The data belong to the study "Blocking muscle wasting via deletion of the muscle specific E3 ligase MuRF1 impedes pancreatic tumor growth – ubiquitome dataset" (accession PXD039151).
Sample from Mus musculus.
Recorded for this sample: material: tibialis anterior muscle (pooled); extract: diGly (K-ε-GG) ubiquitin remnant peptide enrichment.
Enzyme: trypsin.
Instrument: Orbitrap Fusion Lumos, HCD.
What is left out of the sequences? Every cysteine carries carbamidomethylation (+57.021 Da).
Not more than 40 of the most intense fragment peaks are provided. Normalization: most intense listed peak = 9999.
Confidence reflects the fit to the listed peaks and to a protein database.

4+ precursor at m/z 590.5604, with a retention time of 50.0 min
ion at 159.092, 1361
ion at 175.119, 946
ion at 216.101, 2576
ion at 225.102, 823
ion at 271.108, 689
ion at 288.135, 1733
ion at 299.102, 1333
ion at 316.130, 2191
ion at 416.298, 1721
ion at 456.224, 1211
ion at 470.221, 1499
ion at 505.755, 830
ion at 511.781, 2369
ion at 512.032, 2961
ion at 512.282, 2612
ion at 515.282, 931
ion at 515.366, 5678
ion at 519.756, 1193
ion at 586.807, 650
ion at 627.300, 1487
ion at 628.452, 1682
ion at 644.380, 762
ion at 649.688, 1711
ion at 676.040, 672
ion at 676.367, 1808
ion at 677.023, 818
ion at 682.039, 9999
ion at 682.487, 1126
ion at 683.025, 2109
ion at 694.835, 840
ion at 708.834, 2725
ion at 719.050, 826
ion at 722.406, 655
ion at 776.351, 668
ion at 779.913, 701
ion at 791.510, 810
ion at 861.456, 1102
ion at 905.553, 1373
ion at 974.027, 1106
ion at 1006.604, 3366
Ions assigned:
y1: 175.119
y3: 416.298
y4: 515.366
y5: 628.452
y6: 791.510
y7: 905.553
y8: 1006.604
y13²⁺: 722.406
y14²⁺: 779.913
y15²⁺: 861.456
y17²⁺: 974.027
y17³⁺: 649.688
y18³⁺: 682.039
y18⁴⁺: 511.781
b2: 316.130
b14-NH3²⁺: 776.351
a2: 288.135
W immonium: 159.092
y18⁴⁺ 13C: 512.032
y18⁴⁺ 13C2: 512.282
Leading candidate: WEPPKYDGGSHVTNYIVLKR, firm
Modifications: none | Elemental formula: C109H163N29O30 | Calculated mass: 2358.2121 Da | Matched intensity: 64% | Bonds covered: 12 of 19 | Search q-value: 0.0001 | Source protein: Titin (Ttn, A2ASS6) | Residues: 28380-28399 | Precursor neutral mass: 2358.212 Da | Residues whose order the peaks leave open: W1-E2, P4-K5, G8-V12, L18-K19